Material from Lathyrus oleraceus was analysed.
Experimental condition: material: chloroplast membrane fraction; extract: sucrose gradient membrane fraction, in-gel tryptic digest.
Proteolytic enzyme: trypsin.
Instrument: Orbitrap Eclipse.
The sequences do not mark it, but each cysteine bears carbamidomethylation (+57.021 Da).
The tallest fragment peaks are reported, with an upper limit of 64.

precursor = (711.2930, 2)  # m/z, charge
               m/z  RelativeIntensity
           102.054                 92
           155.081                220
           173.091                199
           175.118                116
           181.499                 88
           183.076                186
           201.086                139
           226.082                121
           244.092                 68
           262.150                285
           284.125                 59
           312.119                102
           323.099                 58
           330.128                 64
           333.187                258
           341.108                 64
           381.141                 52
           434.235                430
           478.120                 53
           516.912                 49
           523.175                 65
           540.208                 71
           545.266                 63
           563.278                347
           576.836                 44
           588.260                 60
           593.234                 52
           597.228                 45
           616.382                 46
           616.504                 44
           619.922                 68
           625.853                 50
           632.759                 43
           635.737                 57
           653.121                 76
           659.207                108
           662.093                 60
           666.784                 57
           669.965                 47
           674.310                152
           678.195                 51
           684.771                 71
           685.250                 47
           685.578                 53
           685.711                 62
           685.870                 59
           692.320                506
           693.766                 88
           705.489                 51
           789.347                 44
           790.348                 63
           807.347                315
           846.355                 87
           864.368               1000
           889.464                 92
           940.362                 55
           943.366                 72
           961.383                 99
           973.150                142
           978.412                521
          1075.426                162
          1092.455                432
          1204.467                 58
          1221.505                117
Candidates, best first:
  EAENNGDEETASR | high
PTMs: none
Formula: C53H84N18O28
Calculated mass: 1420.5702 Da
Share of listed intensity explained: 71%
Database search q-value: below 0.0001
Protein: Uncharacterized protein (KIW84_030279, A0A9D5AZ73)
Residues: 153-165
What each peak is:
175.12 y1
262.15 y2
333.19 y3
434.24 y4
563.28 y5
692.32 y6
807.35 y7
864.37 y8
978.41 y9
1092.46 y10
1221.51 y11
201.09 b2
330.13 b3
545.27 y5-H2O
674.31 y6-H2O
846.36 y8-H2O
961.38 y9-NH3
1075.43 y10-NH3
1204.47 y11-NH3
183.08 b2-H2O
312.12 b3-H2O
540.21 b5-H2O
597.23 b6-H2O
102.05 a1
173.09 a2
226.08 EN-H2O internal
244.09 EN internal